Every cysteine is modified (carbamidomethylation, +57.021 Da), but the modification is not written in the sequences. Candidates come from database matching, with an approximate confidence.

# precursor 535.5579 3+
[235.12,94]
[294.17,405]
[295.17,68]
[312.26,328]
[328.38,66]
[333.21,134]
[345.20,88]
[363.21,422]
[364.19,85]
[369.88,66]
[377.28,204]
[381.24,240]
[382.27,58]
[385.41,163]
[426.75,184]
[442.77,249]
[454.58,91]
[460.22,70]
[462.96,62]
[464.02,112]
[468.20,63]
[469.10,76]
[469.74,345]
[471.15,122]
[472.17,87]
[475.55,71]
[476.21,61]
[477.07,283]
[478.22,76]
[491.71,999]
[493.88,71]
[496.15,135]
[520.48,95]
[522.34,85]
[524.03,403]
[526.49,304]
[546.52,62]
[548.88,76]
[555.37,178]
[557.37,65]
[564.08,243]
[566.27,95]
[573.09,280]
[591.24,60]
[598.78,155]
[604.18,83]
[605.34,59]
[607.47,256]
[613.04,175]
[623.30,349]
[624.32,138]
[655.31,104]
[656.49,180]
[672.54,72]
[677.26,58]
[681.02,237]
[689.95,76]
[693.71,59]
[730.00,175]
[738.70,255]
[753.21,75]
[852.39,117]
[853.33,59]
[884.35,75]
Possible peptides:
* RHS[Phospho]YENDGGQPHK: 99%
Mods: phosphorylation on S3
Elemental formula: C63H94N23O25P
Calculated monoisotopic mass: 1603.6529 Da
Precursor mass error: -0.6 ppm
Share of listed intensity explained: 56%
Measured neutral mass: 1603.652 Da
Residues the ladder does not order: R1-H2, Y4-E5, P11-H12
Fragment assignments: 294.17 = b2; 312.26 = y6++; 363.21 = b3-H3PO4 or y3-H2O; 369.88 = y7++; 377.28 = b5++; 381.24 = y3; 382.27 = y3 iso1; 385.41 = b6-H3PO4++; 426.75 = y8++; 442.77 = b7-H3PO4++; 471.15 = b8-H3PO4++; 491.71 = b7++ or y9++; 520.48 = b8++; 548.88 = b9++; 566.27 = y5; 573.09 = y10++; 607.47 = y11-H3PO4++; 613.04 = b10++; 623.30 = y6; 655.31 = b5-H3PO4; 656.49 = y11++; 681.02 = b12-H3PO4++; 730.00 = b12++; 753.21 = b5; 852.39 = y8; 853.33 = y8 iso1; 884.35 = b7-H3PO4

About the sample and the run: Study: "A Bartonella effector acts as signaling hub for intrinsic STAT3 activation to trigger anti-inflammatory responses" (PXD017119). Species of origin: Mus musculus. The spectra were recorded on LTQ Orbitrap Elite. Fragment m/z values are accurate only to about 0.5.